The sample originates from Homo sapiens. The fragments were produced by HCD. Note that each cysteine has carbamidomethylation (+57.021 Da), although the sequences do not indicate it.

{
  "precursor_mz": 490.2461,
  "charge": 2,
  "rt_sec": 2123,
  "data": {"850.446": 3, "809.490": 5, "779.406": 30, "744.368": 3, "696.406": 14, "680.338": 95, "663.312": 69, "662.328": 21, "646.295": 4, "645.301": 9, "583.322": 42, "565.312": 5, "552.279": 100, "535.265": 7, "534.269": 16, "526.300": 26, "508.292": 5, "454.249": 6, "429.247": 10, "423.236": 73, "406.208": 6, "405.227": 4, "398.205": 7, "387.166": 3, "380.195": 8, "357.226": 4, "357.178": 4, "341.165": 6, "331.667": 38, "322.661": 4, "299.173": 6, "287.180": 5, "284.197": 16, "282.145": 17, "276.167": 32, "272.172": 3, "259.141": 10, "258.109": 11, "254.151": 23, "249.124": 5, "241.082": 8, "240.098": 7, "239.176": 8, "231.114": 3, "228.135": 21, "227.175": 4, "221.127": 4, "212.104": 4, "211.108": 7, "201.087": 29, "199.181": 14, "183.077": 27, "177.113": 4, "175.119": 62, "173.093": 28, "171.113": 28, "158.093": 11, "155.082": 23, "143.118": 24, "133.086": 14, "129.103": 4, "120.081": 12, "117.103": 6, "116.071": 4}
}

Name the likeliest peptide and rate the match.
EAVQEFTR, probability 99%

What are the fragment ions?
175.119 y1+, 276.167 y2+, 423.236 y3+, 552.279 y4+, 680.338 y5+, 779.406 y6+, 850.446 y7+, 201.087 b2+, 158.093 y1-NH3+, 259.141 y2-NH3+, 405.227 y3-H2O+, 406.208 y3-NH3+, 534.269 y4-H2O+, 662.328 y5-H2O+, 663.312 y5-NH3+, 331.667 y5-H2O++, 183.077 b2-H2O+, 282.145 b3-H2O+, 173.093 a2+, 143.118 internal-AV-CO, 171.113 internal-AV, 221.127 internal-FT-CO, 228.135 internal-VQ, 231.114 internal-FT-H2O, 240.098 internal-QE-H2O, 249.124 internal-FT, 258.109 internal-QE, 299.173 internal-AVQ, 357.178 internal-VQE, 120.081 F immonium